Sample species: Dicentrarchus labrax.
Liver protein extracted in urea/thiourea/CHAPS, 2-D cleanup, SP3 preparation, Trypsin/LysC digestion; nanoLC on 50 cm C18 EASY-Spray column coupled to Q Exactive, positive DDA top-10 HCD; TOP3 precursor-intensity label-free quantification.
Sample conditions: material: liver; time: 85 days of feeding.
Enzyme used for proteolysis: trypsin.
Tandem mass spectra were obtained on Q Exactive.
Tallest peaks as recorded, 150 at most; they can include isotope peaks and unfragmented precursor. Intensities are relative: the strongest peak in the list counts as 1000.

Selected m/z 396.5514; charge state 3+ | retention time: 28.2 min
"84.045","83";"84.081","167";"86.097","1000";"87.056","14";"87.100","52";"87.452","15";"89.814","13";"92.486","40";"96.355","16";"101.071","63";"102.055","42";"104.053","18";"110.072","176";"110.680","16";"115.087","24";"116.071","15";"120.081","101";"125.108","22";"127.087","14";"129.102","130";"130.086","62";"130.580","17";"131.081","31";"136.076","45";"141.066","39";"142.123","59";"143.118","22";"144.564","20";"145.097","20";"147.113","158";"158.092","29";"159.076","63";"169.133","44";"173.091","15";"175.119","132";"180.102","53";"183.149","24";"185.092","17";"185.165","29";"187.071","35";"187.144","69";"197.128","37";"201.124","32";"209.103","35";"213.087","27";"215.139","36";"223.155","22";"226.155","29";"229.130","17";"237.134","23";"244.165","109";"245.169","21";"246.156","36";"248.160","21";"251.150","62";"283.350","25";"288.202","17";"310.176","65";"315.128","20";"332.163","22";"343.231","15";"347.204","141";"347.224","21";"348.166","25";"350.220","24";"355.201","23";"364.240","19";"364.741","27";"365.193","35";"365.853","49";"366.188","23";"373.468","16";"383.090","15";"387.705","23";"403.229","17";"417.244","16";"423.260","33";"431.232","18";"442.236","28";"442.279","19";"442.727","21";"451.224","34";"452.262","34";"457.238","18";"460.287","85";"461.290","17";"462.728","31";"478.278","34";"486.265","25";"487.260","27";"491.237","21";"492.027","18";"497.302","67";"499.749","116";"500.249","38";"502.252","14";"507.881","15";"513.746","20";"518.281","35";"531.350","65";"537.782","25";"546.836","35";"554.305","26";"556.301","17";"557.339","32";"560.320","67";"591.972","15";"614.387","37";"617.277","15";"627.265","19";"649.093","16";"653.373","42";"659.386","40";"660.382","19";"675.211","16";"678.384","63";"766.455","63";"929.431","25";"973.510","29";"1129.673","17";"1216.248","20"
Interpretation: ITGEQVHIYK
How sure: 99%
Other candidates: none in contention
Molecular formula: C54H86N14O16
Theoretical neutral mass: 1186.6346 Da
Share of listed intensity explained: 47%
Bond coverage: 7 of 9
Taxon: Dicentrarchus labrax
Residues the ladder does not order: G3-Q5
Fragment assignments: y1 +K = 147.113 | y2 +Y = 310.176 | y3 +I = 423.260 | y4 +H = 560.320 | y5 +V = 659.386 | y8 +GEQ = 973.510 | y8++ = 487.260 | y9++ +T = 537.782 | b2 +IT = 215.139 | y1-H2O = 129.102 | y1-NH3 = 130.086 | b2-H2O = 197.128 | a2 = 187.144 | a3 = 244.165 | int GEQ = 315.128 | int VHI = 350.220 | int QVH = 365.193 | int QVHI = 478.278 | Imm-E-H2O = 84.045 | Imm-K-NH3 = 84.081 | Imm-L/I = 86.097 | Imm-Q = 101.071 | Imm-E = 102.055 | Imm-H = 110.072 | Imm-Y = 136.076 | Imm-L/I 13C = 87.100 | a3 13C = 245.169